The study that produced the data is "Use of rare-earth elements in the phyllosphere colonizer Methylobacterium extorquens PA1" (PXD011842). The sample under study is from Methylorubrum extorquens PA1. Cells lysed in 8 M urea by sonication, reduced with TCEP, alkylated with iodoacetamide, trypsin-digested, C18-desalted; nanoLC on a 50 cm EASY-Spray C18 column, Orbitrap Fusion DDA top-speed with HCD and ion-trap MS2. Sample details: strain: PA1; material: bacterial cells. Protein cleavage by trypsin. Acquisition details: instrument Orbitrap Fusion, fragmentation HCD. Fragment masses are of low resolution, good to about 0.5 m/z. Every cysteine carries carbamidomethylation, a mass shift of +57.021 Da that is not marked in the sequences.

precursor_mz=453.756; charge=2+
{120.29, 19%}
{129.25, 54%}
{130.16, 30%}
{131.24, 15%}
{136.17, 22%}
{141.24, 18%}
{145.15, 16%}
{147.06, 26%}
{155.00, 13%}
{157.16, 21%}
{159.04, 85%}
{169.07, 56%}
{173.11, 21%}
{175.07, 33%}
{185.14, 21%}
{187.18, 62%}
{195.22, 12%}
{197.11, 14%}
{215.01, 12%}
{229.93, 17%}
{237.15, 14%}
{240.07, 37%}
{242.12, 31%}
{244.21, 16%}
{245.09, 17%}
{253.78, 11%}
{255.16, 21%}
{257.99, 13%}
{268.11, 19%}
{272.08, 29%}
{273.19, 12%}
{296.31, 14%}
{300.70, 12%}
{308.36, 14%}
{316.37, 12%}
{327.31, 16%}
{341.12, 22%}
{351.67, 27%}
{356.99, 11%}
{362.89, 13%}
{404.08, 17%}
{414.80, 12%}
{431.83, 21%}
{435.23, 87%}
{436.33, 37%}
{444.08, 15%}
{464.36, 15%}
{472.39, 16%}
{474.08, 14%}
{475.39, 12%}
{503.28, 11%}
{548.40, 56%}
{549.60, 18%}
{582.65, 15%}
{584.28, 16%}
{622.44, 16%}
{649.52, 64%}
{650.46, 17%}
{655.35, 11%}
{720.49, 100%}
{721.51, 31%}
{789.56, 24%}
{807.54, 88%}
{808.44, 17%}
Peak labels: y(1) +R = 175.07, y(2) +P = 272.08, y(3) +Y = 435.23, y(4) +L = 548.40, y(5) +T = 649.52, y(6) +A = 720.49, y(7) +S = 807.54, b(2) +VS = 187.18, b(5) +ATL = 472.39, y(1)-H2O = 157.16, y(2)-NH3 = 255.16, b(2)-H2O = 169.07, b(3)-H2O = 240.07, a(2) = 159.04, immonium Y = 136.17, y(5) iso1 = 650.46, y(6) iso1 = 721.51, y(7) iso1 = 808.44
Candidate peptides:
- VSATLYPR, 0.99
Elemental formula: C41H67N11O12 | Calculated monoisotopic mass: 905.4971 Da | Bonds covered: 7 of 7 | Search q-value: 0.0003 | Order not fixed by the main ion series: none